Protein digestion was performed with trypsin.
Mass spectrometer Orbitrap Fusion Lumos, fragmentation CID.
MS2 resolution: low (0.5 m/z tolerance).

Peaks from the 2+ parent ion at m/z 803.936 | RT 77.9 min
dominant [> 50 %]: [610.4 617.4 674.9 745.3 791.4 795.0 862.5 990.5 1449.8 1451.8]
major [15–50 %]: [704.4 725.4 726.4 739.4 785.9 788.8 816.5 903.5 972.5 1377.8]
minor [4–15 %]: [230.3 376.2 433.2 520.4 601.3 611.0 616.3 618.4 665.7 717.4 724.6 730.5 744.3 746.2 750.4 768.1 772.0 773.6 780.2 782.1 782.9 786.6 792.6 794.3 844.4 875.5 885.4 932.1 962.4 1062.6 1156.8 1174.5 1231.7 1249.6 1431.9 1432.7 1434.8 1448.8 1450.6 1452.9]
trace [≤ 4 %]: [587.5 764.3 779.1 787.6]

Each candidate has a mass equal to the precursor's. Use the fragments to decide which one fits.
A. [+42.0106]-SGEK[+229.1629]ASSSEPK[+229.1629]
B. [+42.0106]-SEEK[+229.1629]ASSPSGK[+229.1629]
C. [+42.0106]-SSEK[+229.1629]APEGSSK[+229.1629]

It's B: [+42.0106]-SEEK[+229.1629]ASSPSGK[+229.1629]. Compare the matched b and y ions: 5 for A, 18 for B and 4 for C.

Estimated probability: 0.99
Fragment ions:
ion	m/z
y1	376.2
y2	433.2
y3	520.4
y8-H2O 2+	601.3
y8 2+	610.4
b10 2+	616.3
y4	617.4
y4 isotope	618.4
y9 2+	674.9
y5	704.4
a4	717.4
y10-H2O 2+	730.5
y10 2+	739.4
b4	745.3
b4 isotope	746.2
y6	791.4
y6 isotope	792.6
p-H2O 2+	795.0
b5	816.5
y7-H2O	844.4
y7	862.5
a6	875.5
b6-H2O	885.4
b6	903.5
a7	962.4
b7-H2O	972.5
b7	990.5
b9	1174.5
b10	1231.7